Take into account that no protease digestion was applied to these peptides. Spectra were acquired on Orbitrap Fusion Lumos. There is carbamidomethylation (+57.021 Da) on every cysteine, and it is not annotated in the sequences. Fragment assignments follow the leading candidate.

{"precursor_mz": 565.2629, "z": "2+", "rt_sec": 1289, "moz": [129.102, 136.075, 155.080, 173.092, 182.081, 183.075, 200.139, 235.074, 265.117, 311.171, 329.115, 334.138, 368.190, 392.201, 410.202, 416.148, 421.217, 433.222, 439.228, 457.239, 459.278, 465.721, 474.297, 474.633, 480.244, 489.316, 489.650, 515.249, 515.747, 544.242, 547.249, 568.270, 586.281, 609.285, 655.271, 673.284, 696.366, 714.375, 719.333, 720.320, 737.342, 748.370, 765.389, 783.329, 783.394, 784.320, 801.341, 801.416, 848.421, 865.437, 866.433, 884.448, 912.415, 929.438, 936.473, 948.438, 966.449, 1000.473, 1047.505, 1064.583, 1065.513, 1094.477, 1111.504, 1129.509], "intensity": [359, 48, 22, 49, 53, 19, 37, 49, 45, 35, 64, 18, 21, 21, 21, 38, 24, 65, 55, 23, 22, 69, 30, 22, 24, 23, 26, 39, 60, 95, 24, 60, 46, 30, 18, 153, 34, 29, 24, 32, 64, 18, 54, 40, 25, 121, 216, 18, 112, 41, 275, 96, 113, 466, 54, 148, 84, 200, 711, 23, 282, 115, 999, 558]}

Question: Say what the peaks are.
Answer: {"prec": 1129.509, "y7": 929.438, "y6": 801.341, "y8": 1000.473, "y5": 673.284, "b8": 948.438, "y6-NH3": 784.320, "y7-NH3": 912.415, "b8-CH4SO": 884.448, "y4": 544.242, "b8-H2O²⁺": 465.721, "y2": 329.115, "y6-CH4SO": 737.342, "b5-H2O": 568.270, "b4-H2O": 439.228, "y8-CH4SO": 936.473, "y1": 182.081, "a2": 173.092, "Y immonium": 136.075, "b5": 586.281, "y2-CH4SO": 265.117, "y7-CH4SO": 865.437, "y6-H2O": 783.329, "y3": 416.148, "b3-H2O": 311.171, "b6-H2O": 696.366, "y5-CH4SO": 609.285, "b6": 714.375, "b7-H2O": 783.394, "y4-CH4SO": 480.244, "b4": 457.239, "b7-H2O²⁺": 392.201, "b2-H2O": 183.075, "y5-H2O": 655.271}

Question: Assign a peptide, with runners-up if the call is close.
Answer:
* EAKQEKSM(ox)Y | very strong